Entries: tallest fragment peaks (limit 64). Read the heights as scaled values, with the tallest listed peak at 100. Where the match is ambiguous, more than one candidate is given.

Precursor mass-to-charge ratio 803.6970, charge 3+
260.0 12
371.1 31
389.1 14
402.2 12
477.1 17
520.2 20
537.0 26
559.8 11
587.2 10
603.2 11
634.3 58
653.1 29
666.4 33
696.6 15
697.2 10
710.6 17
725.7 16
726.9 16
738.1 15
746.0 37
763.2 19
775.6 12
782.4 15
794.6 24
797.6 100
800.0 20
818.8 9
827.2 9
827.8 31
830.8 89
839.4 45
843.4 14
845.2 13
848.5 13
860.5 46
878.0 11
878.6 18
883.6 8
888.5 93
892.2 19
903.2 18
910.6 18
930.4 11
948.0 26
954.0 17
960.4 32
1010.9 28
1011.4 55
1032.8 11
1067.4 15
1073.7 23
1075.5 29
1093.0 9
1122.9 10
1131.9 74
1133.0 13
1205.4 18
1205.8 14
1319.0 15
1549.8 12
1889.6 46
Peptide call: IADSSDELEIMTDELLNMEIK (confidence 0.90)
Molecular formula: C101H169N23O40S2 | Theoretical neutral mass: 2408.1339 Da | Explained intensity: 44% | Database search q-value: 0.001 | From protein: SucC2: succinyl-CoA ligase, beta subunit (sucC2, K0NQ58) | Protein positions: 61-81 | Species: Desulfobacula toluolica | Observed mass: 2408.069 Da
Matched peaks: 260.0 = y2 | 389.1 = y3 | 520.2 = y4 | 603.2 = y10(2+) or b11(2+) | 634.3 = y5 | 653.1 = b12(2+) | 710.6 = b13(2+) | 725.7 = y12(2+) | 775.6 = b14(2+) | 797.6 = precursor-H2O(3+) | 843.4 = y7-NH3 | 860.5 = y7 | 888.5 = b16(2+) | 960.4 = b9 | 1011.4 = b18(2+) | 1075.5 = b19(2+) | 1122.9 = b20-H2O(2+) | 1131.9 = b20(2+) | 1205.4 = y10 | 1549.8 = b14

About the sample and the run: Source species: Desulfobacula toluolica Tol2. Sample details: strain: Tol2; material: cells. The peptides result from digestion with trypsin. Instrument = Bruker Daltonics amaZon series. Fragment tolerance: 0.5 m/z.